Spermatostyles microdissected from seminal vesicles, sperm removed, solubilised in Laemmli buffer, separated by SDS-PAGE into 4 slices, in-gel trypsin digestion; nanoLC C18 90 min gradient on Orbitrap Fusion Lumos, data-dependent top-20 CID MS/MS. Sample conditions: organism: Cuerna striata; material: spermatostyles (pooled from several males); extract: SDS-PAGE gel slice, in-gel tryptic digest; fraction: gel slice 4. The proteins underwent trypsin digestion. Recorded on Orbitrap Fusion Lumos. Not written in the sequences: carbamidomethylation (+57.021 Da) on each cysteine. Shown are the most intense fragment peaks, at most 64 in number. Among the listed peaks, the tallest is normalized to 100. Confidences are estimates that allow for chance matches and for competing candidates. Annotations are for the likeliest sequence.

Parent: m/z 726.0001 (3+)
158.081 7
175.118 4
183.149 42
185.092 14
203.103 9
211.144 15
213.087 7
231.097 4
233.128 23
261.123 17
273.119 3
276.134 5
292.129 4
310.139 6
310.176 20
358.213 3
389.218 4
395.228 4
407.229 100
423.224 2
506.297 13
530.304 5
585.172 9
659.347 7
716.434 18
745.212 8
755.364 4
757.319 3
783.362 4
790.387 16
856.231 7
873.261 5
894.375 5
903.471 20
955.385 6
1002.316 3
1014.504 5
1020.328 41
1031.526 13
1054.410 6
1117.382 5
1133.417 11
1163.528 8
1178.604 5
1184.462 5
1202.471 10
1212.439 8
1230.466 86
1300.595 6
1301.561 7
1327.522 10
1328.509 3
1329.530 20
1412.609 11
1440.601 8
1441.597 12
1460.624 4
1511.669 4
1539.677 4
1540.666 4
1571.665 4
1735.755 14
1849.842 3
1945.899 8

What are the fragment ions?
y2+ +YK 310.176, y3+ +P 407.229, y4+ +V 506.297, y6+ +PI 716.434, y10+ 1163.528, y11+ +H 1300.595, y12+ +C 1460.624, y14+ +FQ 1735.755, y16+ +PI 1945.899, b2+ +ET 231.097, y3-H2O+ 389.218, y13-NH3+ 1571.665, b2-H2O+ 213.087, b3-H2O+ 310.139, b4-H2O+ 423.224, b11-H2O+ 1327.522, b11-NH3+ 1328.509, a2+ 203.103, int(PIF) 358.213, int(PIFQCH) 783.362

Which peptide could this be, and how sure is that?
- ETPIFQCHGDCDPIVPYK (confidence 0.99)
Looks chimeric with: GTNFQLMENIQR (2+), giving y1+ 175.118, b3+ 273.119, y4+ 530.304, y5+ 659.347, y6+ 790.387, y7+ 903.471, y8+ 1031.526, y9+ 1178.604